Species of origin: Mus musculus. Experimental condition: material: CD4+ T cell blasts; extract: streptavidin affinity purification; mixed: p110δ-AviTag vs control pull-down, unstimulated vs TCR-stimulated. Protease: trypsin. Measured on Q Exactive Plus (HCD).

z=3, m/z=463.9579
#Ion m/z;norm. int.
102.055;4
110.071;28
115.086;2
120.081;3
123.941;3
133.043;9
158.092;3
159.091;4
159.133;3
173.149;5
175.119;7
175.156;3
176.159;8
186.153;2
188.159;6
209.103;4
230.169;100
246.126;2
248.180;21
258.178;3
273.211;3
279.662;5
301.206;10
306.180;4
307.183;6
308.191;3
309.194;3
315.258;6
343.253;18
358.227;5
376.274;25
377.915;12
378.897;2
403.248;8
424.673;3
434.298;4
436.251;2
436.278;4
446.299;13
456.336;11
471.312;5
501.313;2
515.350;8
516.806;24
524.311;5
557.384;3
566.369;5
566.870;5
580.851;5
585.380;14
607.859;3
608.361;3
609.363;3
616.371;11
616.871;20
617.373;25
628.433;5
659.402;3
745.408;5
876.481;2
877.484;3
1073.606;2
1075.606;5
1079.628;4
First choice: [TMT6plex]-LLEC[Carbamidomethyl]LRK[TMT6plex] (strong, 95%)
Precursor mass error: -4.4 ppm
Intensity explained: 42%
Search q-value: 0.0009
Ion assignments: 376.274 (y1); 403.248 (y4 2+); 524.311 (y6 2+); 343.253 (b1); 456.336 (b2); 585.380 (b3); 745.408 (b4); 515.350 (y2-NH3); 258.178 (y2-NH3 2+); 628.433 (y3-NH3); 315.258 (a1); 557.384 (a3); 102.055 (Imm-E); 133.043 (Imm-C(cam)); 230.169 (tag ion)